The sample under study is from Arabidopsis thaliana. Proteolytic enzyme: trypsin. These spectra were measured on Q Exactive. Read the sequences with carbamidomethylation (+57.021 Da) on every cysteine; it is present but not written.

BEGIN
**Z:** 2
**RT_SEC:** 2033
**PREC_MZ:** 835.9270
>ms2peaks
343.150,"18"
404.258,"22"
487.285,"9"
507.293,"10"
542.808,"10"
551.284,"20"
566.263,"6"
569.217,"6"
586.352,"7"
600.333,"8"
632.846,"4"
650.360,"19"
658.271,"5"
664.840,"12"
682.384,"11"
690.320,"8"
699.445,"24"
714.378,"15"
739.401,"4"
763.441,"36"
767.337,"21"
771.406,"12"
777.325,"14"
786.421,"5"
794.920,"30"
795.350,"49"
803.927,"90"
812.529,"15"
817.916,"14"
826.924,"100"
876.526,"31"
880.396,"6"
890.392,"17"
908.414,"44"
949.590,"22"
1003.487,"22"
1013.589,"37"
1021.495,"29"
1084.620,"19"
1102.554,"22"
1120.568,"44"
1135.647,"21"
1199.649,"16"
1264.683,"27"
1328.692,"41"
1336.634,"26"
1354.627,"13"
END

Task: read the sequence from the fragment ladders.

The 2+ precursor ion, m/z 835.9270, has neutral mass 1669.839 Da.

y ions, from the C-terminus, starting at water plus a proton (19.018):
y? 404.258: +385.240 = residues not identified by this step
y? 551.284: +147.026 = M(+15.99)
y? 650.360: +99.076 = V
y? 763.441: +113.081 = L/I
y? 876.526: +113.085 = L/I
y? 1013.589: +137.063 = H
y? 1084.620: +71.031 = A
y? 1199.649: +115.029 = D
y? 1328.692: +129.043 = E
Delta mass, final y ion to intact peptide (MH+): 342.15 = residues not identified by this step

In the b series, reading runs from the N-terminus and begins at a proton (1.007):
b? 658.271: +657.264 = residues not identified by this step
b? 908.414: +250.143 = possibly H + L/I
b? 1021.495: +113.081 = L/I
b? 1120.568: +99.073 = V
b? 1354.627: +234.059 = possibly M(+15.99) + S
Gap from the last b ion to MH+ - H2O: 298.21 = residues not identified by this step

Across the two ladders, b 1354.627 to the complement of y 404.258: 87.03 = S

Together the steps give <gap 342.15>EDAHLLVM(+15.99)S<gap 298.21>, with each open stretch written as its mass. Each L may be isoleucine.

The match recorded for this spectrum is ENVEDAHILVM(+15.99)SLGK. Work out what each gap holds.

ENV weighs 342.154, for the gap of 342.15.
LGK weighs 298.200, for the gap of 298.21.
Total: 1669.835 Da calculated, 1669.839 Da from the precursor.

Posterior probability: 0.99
Marked peaks: parent-H2O^2 = 826.924, parent-CH4SO^2 = 803.927, b8 = 908.414, b10 = 1120.568, y12 = 1328.692, y9 = 1013.589, y7 = 763.441, y8 = 876.526, b9 = 1021.495, b12-H2O = 1336.634, y7-CH4SO = 699.445, b10-H2O = 1102.554, b9-H2O = 1003.487, y4 = 404.258, y9-CH4SO = 949.590, y11-CH4SO = 1135.647, y5 = 551.284, y10 = 1084.620, y6 = 650.360, b8-H2O = 890.392, y11 = 1199.649, y8-CH4SO = 812.529, y13^2 = 714.378, b7-H2O = 777.325, b12 = 1354.627, y14^2 = 771.406, y12^2 = 664.840, y13-CH4SO^2 = 682.384, y9^2 = 507.293, y10^2 = 542.808, y11^2 = 600.333, b5-H2O = 569.217, b6 = 658.271, y14-CH4SO^2 = 739.401